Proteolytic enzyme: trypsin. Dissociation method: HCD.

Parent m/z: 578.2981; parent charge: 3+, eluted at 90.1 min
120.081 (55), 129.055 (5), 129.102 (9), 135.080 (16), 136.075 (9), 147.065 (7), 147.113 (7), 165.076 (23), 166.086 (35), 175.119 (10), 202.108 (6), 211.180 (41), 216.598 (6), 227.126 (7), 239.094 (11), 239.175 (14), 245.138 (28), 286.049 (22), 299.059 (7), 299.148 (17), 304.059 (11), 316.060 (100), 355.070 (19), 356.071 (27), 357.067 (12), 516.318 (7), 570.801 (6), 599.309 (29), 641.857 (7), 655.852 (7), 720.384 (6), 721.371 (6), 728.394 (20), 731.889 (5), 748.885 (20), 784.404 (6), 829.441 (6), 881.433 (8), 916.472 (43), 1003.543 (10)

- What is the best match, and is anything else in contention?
  WRYPSLSLHGIEGAF
Assignment confidence: secure, 99%
Alternative assignments: -

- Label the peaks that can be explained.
  y(1) at 166.086, b(8) at 1003.543, b(9)(2+) at 570.801, b(10)(2+) at 599.309, b(11)(2+) at 655.852, b(13)(2+) at 748.885, b(14)(2+) at 784.404, immonium F at 120.081, immonium Y at 136.075